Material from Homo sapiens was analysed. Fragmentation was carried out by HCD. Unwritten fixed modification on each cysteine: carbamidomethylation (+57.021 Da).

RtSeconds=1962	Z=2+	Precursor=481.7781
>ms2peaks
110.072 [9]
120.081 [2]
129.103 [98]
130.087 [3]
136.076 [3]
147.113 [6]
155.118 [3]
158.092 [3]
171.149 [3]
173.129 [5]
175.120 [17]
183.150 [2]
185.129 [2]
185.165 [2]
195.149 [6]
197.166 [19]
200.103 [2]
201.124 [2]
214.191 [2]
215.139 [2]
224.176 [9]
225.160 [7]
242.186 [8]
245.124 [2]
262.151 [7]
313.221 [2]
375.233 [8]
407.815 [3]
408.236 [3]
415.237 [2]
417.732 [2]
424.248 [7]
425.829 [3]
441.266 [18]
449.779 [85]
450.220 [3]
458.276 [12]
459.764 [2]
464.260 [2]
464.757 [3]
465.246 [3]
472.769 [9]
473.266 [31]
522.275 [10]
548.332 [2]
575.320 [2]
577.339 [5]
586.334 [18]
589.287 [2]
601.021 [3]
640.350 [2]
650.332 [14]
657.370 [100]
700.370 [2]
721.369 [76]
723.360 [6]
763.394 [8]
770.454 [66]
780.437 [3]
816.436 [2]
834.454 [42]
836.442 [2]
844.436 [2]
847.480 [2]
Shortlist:
1) KLAQM(ox)LSR 0.99
Modified residues: oxidation on M5 | Calculated monoisotopic mass: 961.5379 Da | Mass error: +3.9 ppm | Matched intensity: 68% | Bonds covered: 7 of 7 | Source protein: Meiotic recombination protein DMC1/LIM15 homolog (DMC1, Q14565) | Protein's organism: Homo sapiens | Order not shown by the fragments: none
Identified fragments: 175.12 -> y1 | 262.15 -> y2 | 375.23 -> y3 | 522.28 -> y4 | 650.33 -> y5 | 721.37 -> y6 | 834.45 -> y7 | 417.73 -> y7(2+) | 242.19 -> b2 | 313.22 -> b3 | 158.09 -> y1-NH3 | 245.12 -> y2-NH3 | 458.28 -> y4-CH4SO | 586.33 -> y5-CH4SO | 657.37 -> y6-CH4SO | 770.45 -> y7-CH4SO | 816.44 -> y7-H2O | 224.18 -> b2-H2O | 225.16 -> b2-NH3 | 424.25 -> b4-NH3 | 214.19 -> a2 | 449.78 -> p-CH4SO(2+) | 472.77 -> p-H2O(2+) | 473.27 -> p-NH3(2+)